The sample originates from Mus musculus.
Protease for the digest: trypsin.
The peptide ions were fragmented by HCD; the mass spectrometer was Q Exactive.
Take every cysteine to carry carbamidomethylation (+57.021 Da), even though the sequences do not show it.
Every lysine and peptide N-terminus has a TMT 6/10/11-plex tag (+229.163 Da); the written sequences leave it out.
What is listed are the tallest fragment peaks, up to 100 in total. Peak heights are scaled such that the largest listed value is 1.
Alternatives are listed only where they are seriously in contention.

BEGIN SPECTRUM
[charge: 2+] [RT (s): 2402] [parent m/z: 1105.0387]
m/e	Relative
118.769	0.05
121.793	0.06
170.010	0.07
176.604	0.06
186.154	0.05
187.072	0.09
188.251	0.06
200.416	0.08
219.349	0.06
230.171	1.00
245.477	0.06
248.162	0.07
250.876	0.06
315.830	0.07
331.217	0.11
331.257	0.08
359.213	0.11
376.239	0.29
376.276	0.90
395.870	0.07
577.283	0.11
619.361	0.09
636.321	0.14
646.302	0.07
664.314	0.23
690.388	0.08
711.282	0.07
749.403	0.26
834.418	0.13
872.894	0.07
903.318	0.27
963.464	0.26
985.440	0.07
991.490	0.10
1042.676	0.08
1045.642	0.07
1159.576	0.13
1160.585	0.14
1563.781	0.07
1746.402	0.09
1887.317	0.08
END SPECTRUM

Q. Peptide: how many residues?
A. It contains 16 residues.

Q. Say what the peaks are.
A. 230.171 cleaved tag, 331.217 a1, 359.213 b1, 376.276 y1, 577.283 b2, 619.361 y3, 636.321 a3, 646.302 b3-H2O, 664.314 b3, 834.418 b5, 963.464 b6, 991.490 y7, 1159.576 y9, 1160.585 y9+i

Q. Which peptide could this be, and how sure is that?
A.
#1 EW[Dioxidation]SLGESPAGGEEQDK [0.90]

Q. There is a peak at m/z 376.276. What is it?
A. That peak, m/z 376.276, is y1: the last residue (K), charge 1+.